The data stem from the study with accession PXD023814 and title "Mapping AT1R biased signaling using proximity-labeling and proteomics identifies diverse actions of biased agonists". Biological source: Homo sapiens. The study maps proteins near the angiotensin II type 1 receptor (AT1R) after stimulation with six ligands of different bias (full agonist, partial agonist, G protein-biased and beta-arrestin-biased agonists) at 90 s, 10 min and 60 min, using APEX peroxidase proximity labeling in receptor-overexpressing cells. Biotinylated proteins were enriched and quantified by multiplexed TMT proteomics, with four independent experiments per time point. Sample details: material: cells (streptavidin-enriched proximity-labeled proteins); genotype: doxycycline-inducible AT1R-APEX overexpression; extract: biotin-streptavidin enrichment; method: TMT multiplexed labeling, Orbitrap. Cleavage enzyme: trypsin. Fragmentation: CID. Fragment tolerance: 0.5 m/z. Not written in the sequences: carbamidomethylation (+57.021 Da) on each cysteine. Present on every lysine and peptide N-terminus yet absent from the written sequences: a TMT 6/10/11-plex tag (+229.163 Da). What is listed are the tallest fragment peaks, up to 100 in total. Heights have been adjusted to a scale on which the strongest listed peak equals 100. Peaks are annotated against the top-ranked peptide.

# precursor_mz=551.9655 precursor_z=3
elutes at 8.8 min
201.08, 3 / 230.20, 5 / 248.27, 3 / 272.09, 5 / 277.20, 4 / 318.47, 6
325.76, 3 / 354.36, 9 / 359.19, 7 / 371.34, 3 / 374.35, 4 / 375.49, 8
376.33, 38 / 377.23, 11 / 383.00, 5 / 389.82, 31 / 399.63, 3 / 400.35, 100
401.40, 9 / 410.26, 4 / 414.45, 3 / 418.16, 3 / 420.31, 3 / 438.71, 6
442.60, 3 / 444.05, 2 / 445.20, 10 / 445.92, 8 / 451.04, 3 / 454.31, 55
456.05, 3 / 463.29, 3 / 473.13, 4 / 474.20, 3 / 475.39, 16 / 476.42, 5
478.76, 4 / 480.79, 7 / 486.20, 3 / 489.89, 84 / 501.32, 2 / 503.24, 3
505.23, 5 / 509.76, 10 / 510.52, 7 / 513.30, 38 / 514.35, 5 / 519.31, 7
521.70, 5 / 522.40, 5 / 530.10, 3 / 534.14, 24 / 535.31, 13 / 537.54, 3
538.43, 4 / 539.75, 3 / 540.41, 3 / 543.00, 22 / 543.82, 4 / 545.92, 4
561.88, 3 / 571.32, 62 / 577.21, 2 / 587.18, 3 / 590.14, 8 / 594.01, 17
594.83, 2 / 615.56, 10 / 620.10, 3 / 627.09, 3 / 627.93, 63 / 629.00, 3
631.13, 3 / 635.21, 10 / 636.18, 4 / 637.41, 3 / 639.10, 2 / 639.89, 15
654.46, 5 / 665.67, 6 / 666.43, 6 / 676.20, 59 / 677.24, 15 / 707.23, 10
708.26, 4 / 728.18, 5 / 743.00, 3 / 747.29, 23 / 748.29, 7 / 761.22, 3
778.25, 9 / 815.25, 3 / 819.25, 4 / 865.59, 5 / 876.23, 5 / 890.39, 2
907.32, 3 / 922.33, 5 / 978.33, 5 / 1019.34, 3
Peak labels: 400.35 -> y3, 513.30 -> y4, 676.20 -> y5, 747.29 -> y6, 359.19 -> b1, 456.05 -> b2, 707.23 -> b5, 354.36 -> b5^2, 778.25 -> b6, 389.82 -> b6^2, 907.32 -> b7, 454.31 -> b7^2, 978.33 -> b8, 489.89 -> b8^2, 571.32 -> b9^2, 627.93 -> b10^2, 445.20 -> b7-H2O^2, 401.40 -> y3 isotope, 514.35 -> y4 isotope, 677.24 -> y5 isotope, 708.26 -> b5 isotope, 748.29 -> y6 isotope
Leading candidate: EPPPGAEAYIPQR (confidence 0.99)
Modifications: only the fixed ones
Chemical formula: C72[13C]4H117N18[15N]O22
Calculated mass: 1652.8725 Da
Mass error: +1.3 ppm
Backbone bonds with an ion: 8 of 12
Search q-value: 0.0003
Protein's organism: Homo sapiens
Observed mass: 1652.875 Da
Residues whose order the peaks leave open: P3-G5, P11-R13